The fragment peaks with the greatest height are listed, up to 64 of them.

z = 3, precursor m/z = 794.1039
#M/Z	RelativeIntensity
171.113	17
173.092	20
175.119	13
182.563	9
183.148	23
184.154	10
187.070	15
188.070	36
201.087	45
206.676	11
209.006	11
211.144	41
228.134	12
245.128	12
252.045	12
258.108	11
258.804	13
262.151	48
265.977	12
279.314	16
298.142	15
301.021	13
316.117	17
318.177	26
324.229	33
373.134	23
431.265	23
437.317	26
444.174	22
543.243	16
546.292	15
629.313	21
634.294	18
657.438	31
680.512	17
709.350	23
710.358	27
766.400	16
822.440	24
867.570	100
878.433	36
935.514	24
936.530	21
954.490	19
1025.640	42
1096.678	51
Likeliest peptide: AELDSLLADEQVASAPILILGNK
Conf.: probable, 90%
Runners-up: none
Mods: none; Chemical formula: C105H178N26O36; Monoisotopic mass: 2379.2897 Da; Share of listed intensity explained: 42%; Bond coverage: 8 of 22; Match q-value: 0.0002; Source protein: small monomeric GTPase (RRG08_006731, A0AAE0YB52); Location: 206-228; Species: Elysia crispata; Residues the ladder does not order: A1-E2, L3-L6, L7-V12, S14-A15, P16-I17, G21-K23
Ion assignments: 173.092 a2, 201.087 b2, 316.117 ADE internal, 318.177 y3, 324.229 PIL internal, 431.265 y4, 437.317 PILI internal, 444.174 ADEQ internal, 629.313 b6, 657.438 y6, 867.570 y8, 1025.640 y10, 1096.678 y11

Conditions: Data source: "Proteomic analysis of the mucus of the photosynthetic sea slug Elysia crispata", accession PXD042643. The biological material was derived from Elysia crispata. Experimental condition: material: mucus; time: adult. Protease for the digest: trypsin. Instrument: Q Exactive; fragmentation: HCD.